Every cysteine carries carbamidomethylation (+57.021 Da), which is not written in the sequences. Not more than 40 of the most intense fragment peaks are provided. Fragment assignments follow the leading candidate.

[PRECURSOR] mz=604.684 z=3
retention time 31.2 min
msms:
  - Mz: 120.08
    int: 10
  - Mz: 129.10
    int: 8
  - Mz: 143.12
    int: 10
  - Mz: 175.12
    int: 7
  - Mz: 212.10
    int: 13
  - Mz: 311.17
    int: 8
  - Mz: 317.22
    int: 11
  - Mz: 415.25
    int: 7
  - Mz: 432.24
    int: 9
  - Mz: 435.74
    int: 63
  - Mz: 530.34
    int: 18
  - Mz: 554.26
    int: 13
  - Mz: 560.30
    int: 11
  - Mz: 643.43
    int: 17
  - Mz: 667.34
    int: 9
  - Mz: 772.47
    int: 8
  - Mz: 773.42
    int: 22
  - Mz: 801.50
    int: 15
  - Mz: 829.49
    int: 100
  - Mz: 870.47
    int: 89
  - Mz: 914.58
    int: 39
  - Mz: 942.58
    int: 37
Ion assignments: 317.22 [y3 +LGK], 432.24 [y4 +D], 560.30 [y5 +Q], 773.42 [y7 +NV], 870.47 [y8 +P], 435.74 [y8 2+], 530.34 [b4], 643.43 [b5 +L], 772.47 [b6 +E], 829.49 [b7 +G], 415.25 [b7 2+], 942.58 [b8 +I], 129.10 [y1-H2O], 801.50 [a7], 914.58 [a8], 212.10 [internal-PN], 311.17 [internal-PNV], 554.26 [internal-PNVQD], 667.34 [internal-PNVQDL], 120.08 [imm F]
Possible identities: {"RILFLEGIPNVQDLGK": 0.70, "RILFLEGLPNVQDLGK": 0.30}

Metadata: Metaproteomic analysis of biological traces recovered from historical garments to identify proteins from humans, microbes and other organisms. Thirteen textile samples were analysed. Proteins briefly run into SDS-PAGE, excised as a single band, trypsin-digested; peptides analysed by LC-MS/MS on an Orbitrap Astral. Protease: trypsin. For these measurements the instrument was Orbitrap Astral.